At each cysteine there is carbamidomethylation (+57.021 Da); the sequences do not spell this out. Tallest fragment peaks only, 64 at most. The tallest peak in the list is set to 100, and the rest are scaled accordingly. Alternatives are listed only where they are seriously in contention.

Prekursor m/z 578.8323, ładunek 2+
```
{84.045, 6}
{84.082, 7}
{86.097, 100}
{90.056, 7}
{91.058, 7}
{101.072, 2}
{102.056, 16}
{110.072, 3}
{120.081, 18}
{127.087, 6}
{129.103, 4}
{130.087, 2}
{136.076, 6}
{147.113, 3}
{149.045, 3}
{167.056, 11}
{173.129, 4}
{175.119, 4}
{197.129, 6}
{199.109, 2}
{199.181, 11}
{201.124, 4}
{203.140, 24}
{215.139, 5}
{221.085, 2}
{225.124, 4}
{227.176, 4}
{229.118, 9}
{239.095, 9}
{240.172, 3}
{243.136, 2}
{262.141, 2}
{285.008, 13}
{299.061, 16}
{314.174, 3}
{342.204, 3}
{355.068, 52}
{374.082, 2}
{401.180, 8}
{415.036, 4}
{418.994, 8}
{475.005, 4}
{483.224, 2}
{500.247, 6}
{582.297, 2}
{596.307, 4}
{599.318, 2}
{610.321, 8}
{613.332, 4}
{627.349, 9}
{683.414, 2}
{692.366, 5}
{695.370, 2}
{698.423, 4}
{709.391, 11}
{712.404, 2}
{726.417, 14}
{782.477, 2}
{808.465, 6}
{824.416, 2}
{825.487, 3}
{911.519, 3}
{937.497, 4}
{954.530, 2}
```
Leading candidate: LIDNK[+43.0058]VVELA, strong, 90%
Modifications: carbamylation on K5
Bonds covered: 7 of 9
Protein match: Pantothenate synthetase (panC, A0AB37VJW8)
Protein positions: 274-283
Taxon: Enterobacter cloacae
Peak labels:
```
{84.045, 6} <immonium E-H2O>
{84.082, 7} <?>
{86.097, 100} <immonium L/I>
{90.056, 7} <y1>
{91.058, 7} <?>
{101.072, 2} <?>
{102.056, 16} <immonium E>
{110.072, 3} <?>
{120.081, 18} <?>
{127.087, 6} <?>
{129.103, 4} <?>
{130.087, 2} <?>
{136.076, 6} <?>
{147.113, 3} <?>
{149.045, 3} <?>
{167.056, 11} <?>
{173.129, 4} <?>
{175.119, 4} <?>
{197.129, 6} <?>
{199.109, 2} <?>
{199.181, 11} <a2>
{201.124, 4} <int. ID-CO>
{203.140, 24} <y2>
{215.139, 5} <int. EL-CO>
{221.085, 2} <?>
{225.124, 4} <int. EL-H2O>
{227.176, 4} <b2>
{229.118, 9} <int. ID>
{239.095, 9} <?>
{240.172, 3} <?>
{243.136, 2} <int. EL>
{262.141, 2} <?>
{285.008, 13} <?>
{299.061, 16} <?>
{314.174, 3} <b5^2+>
{342.204, 3} <b3>
{355.068, 52} <?>
{374.082, 2} <?>
{401.180, 8} <int. DNK[+43.0058]>
{415.036, 4} <?>
{418.994, 8} <?>
{475.005, 4} <?>
{483.224, 2} <?>
{500.247, 6} <int. DNK[+43.0058]V>
{582.297, 2} <?>
{596.307, 4} <?>
{599.318, 2} <?>
{610.321, 8} <b5-NH3>
{613.332, 4} <?>
{627.349, 9} <b5>
{683.414, 2} <y6-H2O>
{692.366, 5} <?>
{695.370, 2} <?>
{698.423, 4} <a6>
{709.391, 11} <b6-NH3>
{712.404, 2} <?>
{726.417, 14} <b6>
{782.477, 2} <?>
{808.465, 6} <b7-NH3>
{824.416, 2} <?>
{825.487, 3} <b7>
{911.519, 3} <?>
{937.497, 4} <b8-NH3>
{954.530, 2} <b8>
```

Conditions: Organism: Enterobacter cloacae. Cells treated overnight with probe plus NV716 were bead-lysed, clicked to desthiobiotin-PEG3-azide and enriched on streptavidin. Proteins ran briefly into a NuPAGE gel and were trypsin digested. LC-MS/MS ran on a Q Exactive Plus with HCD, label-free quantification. Sample details: strain: ATCC 23355; material: cell lysate; extract: streptavidin enrichment of click-labelled proteins. The proteins underwent trypsin digestion. MS instrument: Q Exactive Plus. Processing: isotope clusters collapsed and converted to charge 1; other peaks left as measured.